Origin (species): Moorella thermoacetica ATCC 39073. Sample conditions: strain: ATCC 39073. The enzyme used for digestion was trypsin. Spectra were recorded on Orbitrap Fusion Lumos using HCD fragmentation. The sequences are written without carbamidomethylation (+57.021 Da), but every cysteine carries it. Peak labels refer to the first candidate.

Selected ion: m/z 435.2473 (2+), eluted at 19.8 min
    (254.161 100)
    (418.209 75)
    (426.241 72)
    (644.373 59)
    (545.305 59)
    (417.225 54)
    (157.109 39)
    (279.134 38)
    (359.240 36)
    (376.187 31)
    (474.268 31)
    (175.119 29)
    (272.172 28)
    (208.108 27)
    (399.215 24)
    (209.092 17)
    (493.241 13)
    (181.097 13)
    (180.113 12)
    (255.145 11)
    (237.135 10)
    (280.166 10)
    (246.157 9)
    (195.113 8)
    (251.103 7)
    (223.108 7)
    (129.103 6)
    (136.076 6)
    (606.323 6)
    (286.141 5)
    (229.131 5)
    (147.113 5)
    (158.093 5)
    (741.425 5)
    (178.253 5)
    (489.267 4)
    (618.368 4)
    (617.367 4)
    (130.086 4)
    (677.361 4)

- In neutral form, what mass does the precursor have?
  868.480 Da; that is (m/z − 1.00728) times 2.

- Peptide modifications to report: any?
  No, none.

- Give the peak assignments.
  175.12: y1+
246.16: y2+
359.24: y3+
474.27: y4+
545.31: y5+
644.37: y6+
741.43: y7+
157.11: y1-H2O+
158.09: y1-NH3+
229.13: y2-NH3+
208.11: b2-H2O+
209.09: b2-NH3+
493.24: b5-H2O+
606.32: b6-H2O+
677.36: b7-H2O+
426.24: precursor-H2O++
286.14: int. VAD

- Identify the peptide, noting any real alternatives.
  QPVADIAR (prob. 99%)

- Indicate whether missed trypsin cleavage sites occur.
  Zero missed sites.